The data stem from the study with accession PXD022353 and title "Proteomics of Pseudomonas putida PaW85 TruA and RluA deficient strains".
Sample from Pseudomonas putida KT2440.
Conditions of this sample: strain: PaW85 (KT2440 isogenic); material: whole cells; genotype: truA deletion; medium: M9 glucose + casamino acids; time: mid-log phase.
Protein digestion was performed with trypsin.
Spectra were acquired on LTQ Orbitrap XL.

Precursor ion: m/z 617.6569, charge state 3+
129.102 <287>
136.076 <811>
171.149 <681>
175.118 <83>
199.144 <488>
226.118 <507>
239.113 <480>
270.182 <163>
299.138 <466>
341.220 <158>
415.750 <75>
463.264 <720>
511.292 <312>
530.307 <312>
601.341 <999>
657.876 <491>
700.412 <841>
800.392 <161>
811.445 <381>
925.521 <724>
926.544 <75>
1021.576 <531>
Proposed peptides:
- VVAAMQDPNPQVAGQGLR | 90%
Modified residues: none | Calculated mass: 1849.9469 Da | Precursor error: +1.1 ppm | Explained intensity: 62% | From protein: Riboflavin biosynthesis protein RibD (ribD, Q88QH9) | Position in protein: 104-121 | Species: Pseudomonas putida | Order not fixed by the main ion series: M5-N9, P10-Q11, G14-L17
Annotation: {"171.149": "a2", "175.118": "y1", "199.144": "b2", "226.118": "internal-PQ", "270.182": "b3", "341.220": "b4", "463.264": "y9++", "530.307": "y5", "601.341": "y6", "700.412": "y7", "811.445": "y8-NH3", "925.521": "y9"}